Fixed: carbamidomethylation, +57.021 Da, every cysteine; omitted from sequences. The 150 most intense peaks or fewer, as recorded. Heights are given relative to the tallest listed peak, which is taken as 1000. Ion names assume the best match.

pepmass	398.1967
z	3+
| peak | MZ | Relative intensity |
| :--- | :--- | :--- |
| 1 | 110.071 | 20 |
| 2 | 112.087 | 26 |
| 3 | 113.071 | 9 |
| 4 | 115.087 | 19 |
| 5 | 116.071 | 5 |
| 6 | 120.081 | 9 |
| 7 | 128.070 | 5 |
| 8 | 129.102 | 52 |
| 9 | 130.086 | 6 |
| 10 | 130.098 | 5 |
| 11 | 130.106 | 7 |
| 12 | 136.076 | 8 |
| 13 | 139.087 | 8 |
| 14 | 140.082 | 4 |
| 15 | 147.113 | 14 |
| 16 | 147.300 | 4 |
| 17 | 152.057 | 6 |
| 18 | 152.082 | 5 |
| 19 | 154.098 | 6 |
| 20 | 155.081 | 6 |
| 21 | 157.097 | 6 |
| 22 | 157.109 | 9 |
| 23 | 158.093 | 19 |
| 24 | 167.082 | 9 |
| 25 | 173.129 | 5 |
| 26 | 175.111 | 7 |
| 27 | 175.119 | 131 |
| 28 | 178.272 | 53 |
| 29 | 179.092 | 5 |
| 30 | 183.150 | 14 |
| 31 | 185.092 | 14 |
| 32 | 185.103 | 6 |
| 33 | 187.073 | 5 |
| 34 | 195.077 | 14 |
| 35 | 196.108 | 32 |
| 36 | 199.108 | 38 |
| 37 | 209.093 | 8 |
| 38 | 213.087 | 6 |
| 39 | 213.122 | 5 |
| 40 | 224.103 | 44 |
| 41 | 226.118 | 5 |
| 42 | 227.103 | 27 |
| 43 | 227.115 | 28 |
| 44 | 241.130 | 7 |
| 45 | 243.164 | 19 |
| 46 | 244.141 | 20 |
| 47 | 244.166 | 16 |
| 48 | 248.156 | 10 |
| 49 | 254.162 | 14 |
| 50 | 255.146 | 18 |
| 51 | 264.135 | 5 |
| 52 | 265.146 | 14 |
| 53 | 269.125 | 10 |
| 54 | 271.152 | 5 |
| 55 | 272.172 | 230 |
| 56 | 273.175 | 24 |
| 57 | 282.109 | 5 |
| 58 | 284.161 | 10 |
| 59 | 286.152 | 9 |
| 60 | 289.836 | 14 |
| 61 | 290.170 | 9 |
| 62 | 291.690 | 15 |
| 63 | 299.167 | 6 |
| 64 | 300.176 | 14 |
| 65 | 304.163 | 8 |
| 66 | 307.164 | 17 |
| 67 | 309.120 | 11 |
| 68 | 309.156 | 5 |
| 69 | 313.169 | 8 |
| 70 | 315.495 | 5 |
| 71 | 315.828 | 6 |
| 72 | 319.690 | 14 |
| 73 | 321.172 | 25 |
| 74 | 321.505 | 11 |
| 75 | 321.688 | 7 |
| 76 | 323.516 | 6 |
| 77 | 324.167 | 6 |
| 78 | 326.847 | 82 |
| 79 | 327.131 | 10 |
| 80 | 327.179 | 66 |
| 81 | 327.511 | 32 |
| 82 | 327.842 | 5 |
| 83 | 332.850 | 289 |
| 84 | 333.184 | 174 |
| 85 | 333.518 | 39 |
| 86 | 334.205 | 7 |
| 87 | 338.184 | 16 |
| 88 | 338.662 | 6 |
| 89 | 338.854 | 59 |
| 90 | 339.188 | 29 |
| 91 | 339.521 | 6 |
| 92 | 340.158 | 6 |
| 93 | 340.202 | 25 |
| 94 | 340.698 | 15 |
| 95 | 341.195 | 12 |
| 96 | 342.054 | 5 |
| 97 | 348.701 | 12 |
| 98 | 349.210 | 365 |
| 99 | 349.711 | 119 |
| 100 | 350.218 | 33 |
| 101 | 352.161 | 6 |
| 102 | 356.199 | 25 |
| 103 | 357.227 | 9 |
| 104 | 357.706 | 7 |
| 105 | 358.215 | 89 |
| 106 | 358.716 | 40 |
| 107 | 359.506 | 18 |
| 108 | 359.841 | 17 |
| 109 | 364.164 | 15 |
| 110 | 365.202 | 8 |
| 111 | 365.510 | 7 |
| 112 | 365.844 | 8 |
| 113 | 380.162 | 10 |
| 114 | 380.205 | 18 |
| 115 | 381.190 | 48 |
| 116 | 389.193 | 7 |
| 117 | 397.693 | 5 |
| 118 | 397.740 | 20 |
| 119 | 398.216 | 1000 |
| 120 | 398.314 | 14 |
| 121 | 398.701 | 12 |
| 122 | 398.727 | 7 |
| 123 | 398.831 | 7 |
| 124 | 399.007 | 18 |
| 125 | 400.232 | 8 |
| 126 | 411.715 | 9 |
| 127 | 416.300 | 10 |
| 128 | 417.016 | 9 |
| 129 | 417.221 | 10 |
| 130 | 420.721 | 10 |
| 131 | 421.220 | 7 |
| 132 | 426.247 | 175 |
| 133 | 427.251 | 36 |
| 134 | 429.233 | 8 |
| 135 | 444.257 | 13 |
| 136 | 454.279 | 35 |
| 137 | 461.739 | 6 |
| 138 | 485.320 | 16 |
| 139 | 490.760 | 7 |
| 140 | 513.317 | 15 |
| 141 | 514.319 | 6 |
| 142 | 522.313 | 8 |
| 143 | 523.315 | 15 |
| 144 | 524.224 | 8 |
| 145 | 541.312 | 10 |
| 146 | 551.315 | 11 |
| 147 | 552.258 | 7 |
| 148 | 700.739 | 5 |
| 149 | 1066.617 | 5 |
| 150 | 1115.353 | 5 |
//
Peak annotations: none made
Interpretation: no peptide assigned
Neutral mass: 1191.568 Da

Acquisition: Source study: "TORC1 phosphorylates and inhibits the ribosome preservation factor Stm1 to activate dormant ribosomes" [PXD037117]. Organisms in this study: Saccharomyces cerevisiae and Homo sapiens. Sample conditions: extract: phosphopeptides (Fe(III)-IMAC enrichment). Recorded on Orbitrap Fusion Lumos.